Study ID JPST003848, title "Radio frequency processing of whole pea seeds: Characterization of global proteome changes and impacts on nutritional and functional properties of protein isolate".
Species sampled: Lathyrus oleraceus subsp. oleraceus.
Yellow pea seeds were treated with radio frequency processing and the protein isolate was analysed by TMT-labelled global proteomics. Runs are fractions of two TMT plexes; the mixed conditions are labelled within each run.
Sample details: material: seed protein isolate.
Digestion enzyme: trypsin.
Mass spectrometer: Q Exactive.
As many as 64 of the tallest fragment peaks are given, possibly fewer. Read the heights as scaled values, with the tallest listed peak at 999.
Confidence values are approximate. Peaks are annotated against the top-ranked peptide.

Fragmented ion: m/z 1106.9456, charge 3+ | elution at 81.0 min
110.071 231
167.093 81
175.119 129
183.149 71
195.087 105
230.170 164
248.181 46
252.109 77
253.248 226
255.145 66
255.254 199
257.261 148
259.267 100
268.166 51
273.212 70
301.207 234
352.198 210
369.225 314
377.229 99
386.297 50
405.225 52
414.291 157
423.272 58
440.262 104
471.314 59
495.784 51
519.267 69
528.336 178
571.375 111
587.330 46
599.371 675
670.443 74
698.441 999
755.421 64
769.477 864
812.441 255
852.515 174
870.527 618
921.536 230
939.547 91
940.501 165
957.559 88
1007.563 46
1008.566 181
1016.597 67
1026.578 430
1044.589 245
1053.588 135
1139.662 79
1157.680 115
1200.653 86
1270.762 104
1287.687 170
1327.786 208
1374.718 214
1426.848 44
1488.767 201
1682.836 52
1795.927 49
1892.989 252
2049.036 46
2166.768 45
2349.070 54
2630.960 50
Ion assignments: Imm-H at 110.071, int. GH-CO at 167.093, y1+ at 175.119, int. GH at 195.087, whole tag at 230.170, int. HN at 252.109, y2-NH3+ at 255.145, int. PLG at 268.166, a1+ at 273.212, b1+ at 301.207, y3-NH3+ at 352.198, y3+ at 369.225, a2+ at 386.297, int. PLGH at 405.225, b2+ at 414.291, y4+ at 440.262, b3+ at 471.314, int. PLGHN at 519.267, b4+ at 528.336, a5+ at 571.375, y5+ at 587.330, b5+ at 599.371, a6+ at 670.443, b6+ at 698.441, y7+ at 755.421, b7+ at 769.477, y8+ at 812.441, b8-H2O+ at 852.515, b8+ at 870.527, b9-H2O+ at 939.547, y9+ at 940.501, b9+ at 957.559, b20-H2O++ at 1007.563, a10+ at 1016.597, b10-H2O+ at 1026.578, b10+ at 1044.589, y10+ at 1053.588, b11-H2O+ at 1139.662, b11+ at 1157.680, y11+ at 1200.653, b12+ at 1270.762, y12+ at 1287.687, b13+ at 1327.786, y13+ at 1374.718, b14+ at 1426.848, y14+ at 1488.767, y16+ at 1682.836, y17+ at 1795.927, y18+ at 1892.989
Proposed peptides:
1. (tmt)-ALGGAVATSSLLGVPLGHNSSFLQGPAFAPPR | 0.99
Modifications: a TMT 6/10/11-plex tag on the N-terminus
Elemental formula: C148[13C]4H241N40[15N]O42
Monoisotopic mass: 3317.8087 Da
Share of listed intensity explained: 85%
Bond coverage: 28 of 31
From protein: arginase (KIW84_076429, A0A9D4VY69)
Protein's organism: Pisum sativum
Measured neutral mass: 3317.815 Da
Residues whose order the peaks leave open: G17-H18, P26-A27